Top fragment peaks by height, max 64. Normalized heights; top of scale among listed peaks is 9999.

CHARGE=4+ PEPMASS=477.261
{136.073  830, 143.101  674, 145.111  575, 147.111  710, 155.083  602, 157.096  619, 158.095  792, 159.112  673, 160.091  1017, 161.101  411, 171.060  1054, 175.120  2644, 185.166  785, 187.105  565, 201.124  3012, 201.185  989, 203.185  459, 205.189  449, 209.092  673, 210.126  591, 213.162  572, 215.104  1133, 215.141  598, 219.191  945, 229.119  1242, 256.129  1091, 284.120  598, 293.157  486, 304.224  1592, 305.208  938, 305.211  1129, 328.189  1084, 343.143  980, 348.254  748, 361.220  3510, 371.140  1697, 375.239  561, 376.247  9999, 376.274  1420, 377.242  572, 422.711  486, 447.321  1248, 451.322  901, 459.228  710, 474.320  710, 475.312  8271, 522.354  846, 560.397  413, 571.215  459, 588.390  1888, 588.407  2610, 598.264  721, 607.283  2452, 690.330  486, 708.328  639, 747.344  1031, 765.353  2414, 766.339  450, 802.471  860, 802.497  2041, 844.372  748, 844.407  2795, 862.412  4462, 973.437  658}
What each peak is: y1 +R (175.120), y3 +SV (361.220), y5 +MD (607.283), y6 +T (708.328), y7 +G (765.353), y8 +P (862.412), b1 +(itraq8)-A (376.247), b2 +V (475.312), b3 +L (588.407), b5 +VD (802.497), y1-NH3 (158.095), y4-NH3 (459.228), y6-H2O (690.330), y7-H2O (747.344), y8-H2O (844.407), y8-H2O 2+ (422.711), y9-H2O (973.437), a1 (348.254), a2 (447.321), a3 (560.397), internal SV-CO (159.112), internal SV (187.105), internal DL-CO (201.124), internal VD (215.104), internal DL (229.119), internal PGT (256.129), whole tag (305.211)
Assignment: (itraq8)-AVLVDLEPGTMDSVR
How sure: 99%
Modified residues: an iTRAQ 8-plex tag on the N-terminus
Chemical formula: C75[13C]7H140N21[15N]O27S
Bonds covered: 10 of 14
Order not shown by the fragments: V4-D5, L6-E7, M11-D12, S13-V14

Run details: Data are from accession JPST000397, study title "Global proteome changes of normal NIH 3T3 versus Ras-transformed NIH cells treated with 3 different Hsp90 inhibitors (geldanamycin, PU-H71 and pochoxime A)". Material from Mus musculus was analysed. Sample details: material: cultured fibroblast cells; time: 24 h treatment; medium: DMEM with 10% fetal bovine serum; mixed in run: normal NIH-3T3 and Ras-transformed NIH-3T3 cells treated with vehicle (DMSO), geldanamycin, PU-H71 or pochoxime A. Digestion protease: trypsin. Acquisition was done on TripleTOF 5600.